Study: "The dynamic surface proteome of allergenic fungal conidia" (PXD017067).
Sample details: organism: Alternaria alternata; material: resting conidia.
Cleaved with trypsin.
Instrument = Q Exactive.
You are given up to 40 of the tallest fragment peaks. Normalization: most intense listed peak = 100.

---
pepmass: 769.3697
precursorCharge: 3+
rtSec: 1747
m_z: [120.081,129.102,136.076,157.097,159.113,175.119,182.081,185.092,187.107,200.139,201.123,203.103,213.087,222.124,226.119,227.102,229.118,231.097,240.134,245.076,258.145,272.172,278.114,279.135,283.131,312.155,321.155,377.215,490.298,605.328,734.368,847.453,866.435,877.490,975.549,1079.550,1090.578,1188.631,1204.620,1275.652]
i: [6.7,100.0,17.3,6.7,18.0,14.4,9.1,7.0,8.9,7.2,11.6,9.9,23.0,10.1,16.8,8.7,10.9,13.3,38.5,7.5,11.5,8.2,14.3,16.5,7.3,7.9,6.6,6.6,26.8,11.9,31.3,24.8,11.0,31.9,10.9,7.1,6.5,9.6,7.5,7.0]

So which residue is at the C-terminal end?
R (arginine).

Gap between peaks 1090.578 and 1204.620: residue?
Gap of 114.042 observed, consistent with residue mass 114.043 for asparagine (N).

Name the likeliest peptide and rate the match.
EKTEADLDEANDKIEDLTTR
Conf.: 99%

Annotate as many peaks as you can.
  175.119 y1
  240.134 b2-H2O
  258.145 b2
  377.215 y3
  490.298 y4
  605.328 y5
  734.368 y6
  847.453 y7
  975.549 y8
  1090.578 y9
  1204.620 y10
  1275.652 y11

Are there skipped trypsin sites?
2 found, after K2 and K13.

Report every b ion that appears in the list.
b2.

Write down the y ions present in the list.
y1, y3, y4, y5, y6, y7, y8, y9, y10 and y11.